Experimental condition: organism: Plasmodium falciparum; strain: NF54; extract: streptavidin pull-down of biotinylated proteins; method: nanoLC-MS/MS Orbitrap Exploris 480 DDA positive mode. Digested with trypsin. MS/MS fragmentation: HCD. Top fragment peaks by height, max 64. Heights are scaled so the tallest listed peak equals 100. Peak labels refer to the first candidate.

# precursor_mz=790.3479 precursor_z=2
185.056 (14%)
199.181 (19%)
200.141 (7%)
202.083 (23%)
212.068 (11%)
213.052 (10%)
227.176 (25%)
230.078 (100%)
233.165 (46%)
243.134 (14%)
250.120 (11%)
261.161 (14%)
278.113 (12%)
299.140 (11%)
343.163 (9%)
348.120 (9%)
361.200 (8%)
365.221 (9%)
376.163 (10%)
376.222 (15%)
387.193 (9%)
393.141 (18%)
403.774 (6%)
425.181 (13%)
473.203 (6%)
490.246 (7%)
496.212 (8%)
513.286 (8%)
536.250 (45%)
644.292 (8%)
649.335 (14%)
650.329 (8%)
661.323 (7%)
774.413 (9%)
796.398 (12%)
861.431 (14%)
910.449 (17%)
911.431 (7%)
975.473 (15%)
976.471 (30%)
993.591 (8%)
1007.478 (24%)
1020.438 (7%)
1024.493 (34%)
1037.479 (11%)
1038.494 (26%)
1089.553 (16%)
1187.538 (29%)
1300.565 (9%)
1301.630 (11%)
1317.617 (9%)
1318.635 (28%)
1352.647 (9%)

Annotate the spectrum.
376.222 → y3 +TQK
536.250 → y4 +C(cam)
649.335 → y5 +I
796.398 → y6 +F
910.449 → y7 +N
1024.493 → y8 +N
1187.538 → y9 +Y
230.078 → b2 +DN
393.141 → b3 +Y
1007.478 → y8-NH3
212.068 → b2-H2O
213.052 → b2-NH3
202.083 → a2
233.165 → internal-FI-CO
250.120 → internal-NY-CO
261.161 → internal-FI
278.113 → internal-NY
376.163 → internal-NNF

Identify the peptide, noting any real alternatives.
DNYYNNFIC(cam)TQK
Match probability: 99%